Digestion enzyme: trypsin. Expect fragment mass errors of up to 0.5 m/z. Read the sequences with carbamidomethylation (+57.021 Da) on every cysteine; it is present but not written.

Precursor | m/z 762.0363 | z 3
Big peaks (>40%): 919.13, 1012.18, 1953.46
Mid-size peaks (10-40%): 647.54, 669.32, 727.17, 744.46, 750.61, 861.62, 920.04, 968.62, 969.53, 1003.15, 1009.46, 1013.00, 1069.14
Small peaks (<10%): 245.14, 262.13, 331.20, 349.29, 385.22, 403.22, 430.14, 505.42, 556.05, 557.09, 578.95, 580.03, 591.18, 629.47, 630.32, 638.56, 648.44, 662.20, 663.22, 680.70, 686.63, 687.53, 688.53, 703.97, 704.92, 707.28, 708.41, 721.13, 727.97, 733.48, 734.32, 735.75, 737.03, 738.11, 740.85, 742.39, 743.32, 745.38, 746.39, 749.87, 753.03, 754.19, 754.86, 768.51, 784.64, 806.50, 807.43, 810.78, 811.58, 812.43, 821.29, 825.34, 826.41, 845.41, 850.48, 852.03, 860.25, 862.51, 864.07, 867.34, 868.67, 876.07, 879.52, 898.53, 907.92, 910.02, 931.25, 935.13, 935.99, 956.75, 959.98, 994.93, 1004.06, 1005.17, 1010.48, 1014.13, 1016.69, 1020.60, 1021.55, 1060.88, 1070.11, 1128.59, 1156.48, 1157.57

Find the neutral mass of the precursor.
Mass (neutral) 2283.087 Da, computed as (m/z − 1.00728) × 3.

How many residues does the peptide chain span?
A total of 21 residues.

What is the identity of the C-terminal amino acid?
Lysine, i.e. K.

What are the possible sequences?
FNSVDTLTIHFPSSFGGDNTK
Confidence: secure, 99%

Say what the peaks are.
245.14 (b2-NH3), 262.13 (b2), 331.20 (b3-H2O), 349.29 (b3), 430.14 (b4-H2O), 505.42 (y10++), 578.95 (y11++), 591.18 (y6), 647.54 (y12++), 703.97 (y13++), 754.19 (y14++), 825.34 (y8), 861.62 (y16++), 876.07 (b16++), 919.13 (y17++), 968.62 (y18++), 1003.15 (y19-H2O++), 1009.46 (y10), 1010.48 (y10 isotope), 1012.18 (y19++), 1069.14 (y20++), 1128.59 (b10), 1156.48 (y11), 1157.57 (y11 isotope)

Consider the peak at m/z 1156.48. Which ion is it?
mz=1156.48; ion=y11; description=the last 11 residues (FPSSFGGDNTK), charge 1+